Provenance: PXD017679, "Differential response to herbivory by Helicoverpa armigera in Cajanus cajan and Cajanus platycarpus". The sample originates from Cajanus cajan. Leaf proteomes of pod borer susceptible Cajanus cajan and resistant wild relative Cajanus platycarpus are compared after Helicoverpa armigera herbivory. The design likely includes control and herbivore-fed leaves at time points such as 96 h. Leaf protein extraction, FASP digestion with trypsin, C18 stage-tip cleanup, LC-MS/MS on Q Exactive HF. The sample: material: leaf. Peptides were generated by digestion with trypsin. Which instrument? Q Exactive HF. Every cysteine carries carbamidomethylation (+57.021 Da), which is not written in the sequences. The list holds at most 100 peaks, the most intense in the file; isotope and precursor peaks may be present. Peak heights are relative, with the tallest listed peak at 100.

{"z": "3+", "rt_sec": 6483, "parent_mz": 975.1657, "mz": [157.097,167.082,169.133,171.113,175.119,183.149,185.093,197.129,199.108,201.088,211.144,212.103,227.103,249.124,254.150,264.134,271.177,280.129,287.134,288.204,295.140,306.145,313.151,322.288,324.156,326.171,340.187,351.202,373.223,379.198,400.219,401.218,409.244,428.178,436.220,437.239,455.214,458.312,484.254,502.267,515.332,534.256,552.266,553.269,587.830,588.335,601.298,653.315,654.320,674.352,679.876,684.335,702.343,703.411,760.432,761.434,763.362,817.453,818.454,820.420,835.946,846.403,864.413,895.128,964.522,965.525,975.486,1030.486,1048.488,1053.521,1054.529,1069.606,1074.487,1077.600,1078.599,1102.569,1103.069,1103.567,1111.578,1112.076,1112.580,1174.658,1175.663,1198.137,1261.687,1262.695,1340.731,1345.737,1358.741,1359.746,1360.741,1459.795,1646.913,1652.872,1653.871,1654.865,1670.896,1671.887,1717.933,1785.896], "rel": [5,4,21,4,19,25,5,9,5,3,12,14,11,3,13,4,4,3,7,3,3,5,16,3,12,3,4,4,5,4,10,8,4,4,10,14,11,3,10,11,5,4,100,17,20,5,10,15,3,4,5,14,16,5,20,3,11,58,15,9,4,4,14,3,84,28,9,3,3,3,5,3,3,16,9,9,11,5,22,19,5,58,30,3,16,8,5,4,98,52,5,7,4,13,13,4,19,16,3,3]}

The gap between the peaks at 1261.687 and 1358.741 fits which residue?
For a gap of 97.054, the match is proline (P), with residue mass 97.053.

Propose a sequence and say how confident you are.
EAPVGFTPPELDPNTPSPIFGGSTGGLLR
Est. probability: 99%

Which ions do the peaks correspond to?
552.266: internal PPELD
1358.741: y(14)
964.522: y(10)
1174.658: y(12)
817.453: y(9)
1359.746: y(14) M+1
1175.663: y(12) M+1
965.525: y(10) M+1
183.149: internal PI-28
1111.578: y(22)(2+)
169.133: internal PV-28
760.432: y(8)
587.830: y(12)(2+)
1112.076: y(22)(2+) M+1
1670.896: y(17)
175.119: y(1)
553.269: internal PPELD M+1
702.343: b(7)
313.151: internal PNT
1261.687: y(13)
1671.887: y(17) M+1
1077.600: y(11)
818.454: y(9) M+1
684.335: b(7)-18
212.103: internal PN
437.239: internal PPEL
254.150: internal PVG
1652.872: y(17)-18
1653.871: y(17)-18 M+1
324.156: internal PPE
211.144: internal PI
455.214: internal PELD
227.103: internal PE
1103.069: y(22)-18(2+) M+1
502.267: internal PVGFT
436.220: b(5)-18
601.298: b(6)
400.219: y(9)-18(2+)
1078.599: y(11) M+1
1102.569: y(22)-18(2+)
197.129: internal PV
401.218: internal PVGF
1262.695: y(13) M+1
1459.795: y(15)
703.411: y(7)
679.876: y(14)(2+)
1340.731: y(14)-18
306.145: internal GFT
515.332: y(5)
1360.741: y(14) M+2
1103.567: y(22)-18(2+) M+2
199.108: internal TP
1054.529: y(21)-17(2+)
1112.580: y(22)(2+) M+2
157.097: internal VG
588.335: y(12)(2+) M+1
185.093: internal PS
167.082: internal PS-18
340.187: internal PEL
171.113: internal GL
674.352: a(7)
428.178: internal DPNT
835.946: y(17)(2+)
379.198: b(4)-18
1654.865: y(17)-18 M+2
271.177: y(2)-17
201.088: b(2)
326.171: internal LDP
249.124: internal FT
288.204: y(2)
1785.896: y(18)
761.434: y(8) M+1
458.312: y(4)
280.129: b(3)-18
295.140: internal PNT-18

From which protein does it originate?
Photosystem I reaction center subunit II, chloroplastic (KK1_007735, A0A151U6Z0), residues 59 to 87.

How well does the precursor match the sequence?
Expected m/z 975.1661; deviation -0.4 ppm.